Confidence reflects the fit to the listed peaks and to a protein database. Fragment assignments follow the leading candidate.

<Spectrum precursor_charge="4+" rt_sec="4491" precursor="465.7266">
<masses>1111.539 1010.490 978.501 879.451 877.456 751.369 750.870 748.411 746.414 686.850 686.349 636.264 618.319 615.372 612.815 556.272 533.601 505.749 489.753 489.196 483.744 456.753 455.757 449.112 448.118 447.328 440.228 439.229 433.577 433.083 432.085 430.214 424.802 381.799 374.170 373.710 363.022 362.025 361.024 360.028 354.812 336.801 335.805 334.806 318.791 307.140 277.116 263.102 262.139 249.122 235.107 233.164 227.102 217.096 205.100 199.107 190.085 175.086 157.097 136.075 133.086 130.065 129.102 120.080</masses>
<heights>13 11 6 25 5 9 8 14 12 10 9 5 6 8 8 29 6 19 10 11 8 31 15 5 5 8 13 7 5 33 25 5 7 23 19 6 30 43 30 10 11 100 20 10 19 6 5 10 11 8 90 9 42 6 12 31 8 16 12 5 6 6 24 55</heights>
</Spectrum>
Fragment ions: 262.14 y2 +KD | 748.41 y6 | 879.45 y7 +M | 440.23 y7^2 | 1010.49 y8 +M | 505.75 y8^2 | 1111.54 y9 +T | 556.27 y9^2 | 612.82 y10^2 +L | 686.35 y11^2 +F | 750.87 y12^2 +E | 263.10 b2 +DF | 489.20 b4 +PE | 636.26 b5 +F | 235.11 a2 | 374.17 int FPE | 120.08 F immonium | 686.85 y11^2 iso1 | 751.37 y12^2 iso1
Candidate: DFPEFLTMMARKMKD (0.99)
Modifications: none
Formula: C82H130N20O23S3
Precursor mass error: -0.4 ppm
Matched intensity: 34%
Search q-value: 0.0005
Observed mass: 1858.877 Da
Stretches of unproven order: D1-F2, A10-M13, K14-D15

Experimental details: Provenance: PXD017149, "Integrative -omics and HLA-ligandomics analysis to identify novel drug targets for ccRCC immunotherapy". The analysed material came from Homo sapiens. Sample conditions: material: tumor tissue; clinical group: clear cell renal cell carcinoma; extract: HLA class II peptides (Tü39 and L243 immunoprecipitation). Enzyme: none (no digestion step). Spectra were recorded on LTQ Orbitrap using HCD fragmentation.